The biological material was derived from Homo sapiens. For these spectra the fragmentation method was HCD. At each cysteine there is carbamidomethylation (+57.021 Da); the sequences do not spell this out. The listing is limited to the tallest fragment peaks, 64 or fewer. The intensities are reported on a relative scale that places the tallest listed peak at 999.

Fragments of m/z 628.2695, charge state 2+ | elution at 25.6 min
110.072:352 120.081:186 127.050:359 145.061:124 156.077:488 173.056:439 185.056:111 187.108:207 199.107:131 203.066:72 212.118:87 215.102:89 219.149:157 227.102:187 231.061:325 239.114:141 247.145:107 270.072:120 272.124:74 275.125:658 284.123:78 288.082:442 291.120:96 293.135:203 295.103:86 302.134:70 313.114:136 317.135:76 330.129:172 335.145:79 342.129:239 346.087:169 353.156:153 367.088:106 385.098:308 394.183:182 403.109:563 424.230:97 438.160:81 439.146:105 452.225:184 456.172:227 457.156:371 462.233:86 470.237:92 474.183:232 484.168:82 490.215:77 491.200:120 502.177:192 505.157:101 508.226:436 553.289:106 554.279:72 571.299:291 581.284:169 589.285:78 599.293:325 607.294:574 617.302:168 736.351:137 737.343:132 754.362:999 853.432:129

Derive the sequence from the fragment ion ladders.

Precursor m/z 628.2695, charge 2+, neutral mass 1254.524 Da.

The y series is read from the C-terminus and starts from water plus a proton (19.018):
y1 156.077: +137.059 = H
y2 293.135: +137.058 = H
y3 394.183: +101.048 = T
y4 508.226: +114.043 = N
y5 607.294: +99.068 = V
y6 754.362: +147.068 = F
y7 853.432: +99.070 = V
Remaining mass between the last y ion and MH+: 402.10 = a gap of unknown composition

b ladder, starting at 1.007 for a proton, read from the N-terminus:
b2 173.056: +172.049 = perhaps D + G (order unknown)
b3 288.082: +115.026 = D
b4 403.109: +115.027 = D
b5 502.177: +99.068 = V

These steps get as far as <gap 172.049>DDVFVNTHH, leaving the gaps open.

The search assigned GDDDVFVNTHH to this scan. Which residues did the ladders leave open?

172.049 = GD (calculated 172.048)
Total: 1254.527 Da calculated, 1254.524 Da from the precursor.

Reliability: high, 99%
Peak identities:
754.36	y6
275.13	y2-H2O
607.29	y5
403.11	b4
156.08	y1
288.08	b3
173.06	b2
508.23	y4
110.07	imm H
231.06	int(DD)
385.10	b4-H2O
474.18	a5
187.11	int(DV-CO)
293.14	y2
502.18	b5
120.08	imm F
452.23	int(VNTH)
394.18	y3
330.13	int(DDV)
346.09	int(DDD)
219.15	int(VF-CO)
353.16	int(NTH)
239.11	int(TH)
736.35	y6-H2O
737.34	y6-NH3
853.43	y7
145.06	a2
491.20	y4-NH3
270.07	b3-H2O
247.15	int(VF)
215.10	int(DV)
462.23	int(FVNT)
484.17	b5-H2O
335.15	int(NTH-H2O)
589.29	y5-H2O
490.22	y4-H2O
203.07	int(DD-CO)